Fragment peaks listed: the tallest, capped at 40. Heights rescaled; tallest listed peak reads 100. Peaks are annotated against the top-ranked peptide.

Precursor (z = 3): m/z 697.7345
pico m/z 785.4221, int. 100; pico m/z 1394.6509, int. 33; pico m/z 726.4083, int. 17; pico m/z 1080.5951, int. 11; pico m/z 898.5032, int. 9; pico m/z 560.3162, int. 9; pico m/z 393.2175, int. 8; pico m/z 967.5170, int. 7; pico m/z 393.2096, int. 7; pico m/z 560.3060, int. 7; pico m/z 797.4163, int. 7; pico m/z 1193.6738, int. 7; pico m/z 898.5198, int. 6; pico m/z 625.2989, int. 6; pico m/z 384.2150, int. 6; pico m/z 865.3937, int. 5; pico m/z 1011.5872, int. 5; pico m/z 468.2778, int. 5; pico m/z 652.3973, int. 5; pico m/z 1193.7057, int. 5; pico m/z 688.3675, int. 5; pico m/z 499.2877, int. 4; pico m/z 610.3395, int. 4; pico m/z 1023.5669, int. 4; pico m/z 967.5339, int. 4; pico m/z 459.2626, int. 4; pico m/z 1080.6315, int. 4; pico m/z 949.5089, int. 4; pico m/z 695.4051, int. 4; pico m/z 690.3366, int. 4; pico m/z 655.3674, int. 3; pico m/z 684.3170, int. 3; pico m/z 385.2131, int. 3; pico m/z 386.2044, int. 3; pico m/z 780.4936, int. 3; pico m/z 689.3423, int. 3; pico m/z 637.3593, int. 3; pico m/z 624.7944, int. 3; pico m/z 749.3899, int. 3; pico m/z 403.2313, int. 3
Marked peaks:
y(4)+ 459.2626
y(5)+ 560.3162
y(6)+ 688.3675
y(7)+ 785.4221
y(7)++ 393.2175
y(8)+ 898.5032
y(9)+ 1011.5872
b(5)+ 499.2877
b(7)+ 655.3674
b(8)+ 726.4083
b(11)+ 967.5170
b(12)+ 1080.5951
b(13)+ 1193.6738
y(7)-H2O++ 384.2150
b(7)-H2O+ 637.3593
b(11)-H2O+ 949.5089
int PSGIL 468.2778
Match: AVLSQGVAPSGILIPQTAVNR [99%]
Mods: none
Molecular formula: C92H159N27O28
Matched intensity: 62%
Backbone bonds with an ion: 10 of 20
Protein match: Efflux RND transporter periplasmic adaptor subunit (CA606_11515, A0A290MLH1)
Residues: 296-316
Observed mass: 2090.182 Da
Order not fixed by the main ion series: A1-Q5, G6-V7, P9-G11, A18-R21

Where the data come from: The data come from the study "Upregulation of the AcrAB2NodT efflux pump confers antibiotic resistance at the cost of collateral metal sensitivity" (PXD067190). Sampled organism(s): Caulobacter vibrioides. The study asks what physiological cost comes from constitutive upregulation of the AcrAB2NodT efflux pump in a Caulobacter vibrioides tipR deletion mutant, which is sensitive to copper and other transition metals. Whole-cell proteomes of exponential-phase cultures, treated with copper for one hour, were analysed by LC-MS/MS. The sample: material: whole cells (total protein fraction). Digestion enzyme: trypsin. MS used: timsTOF Pro.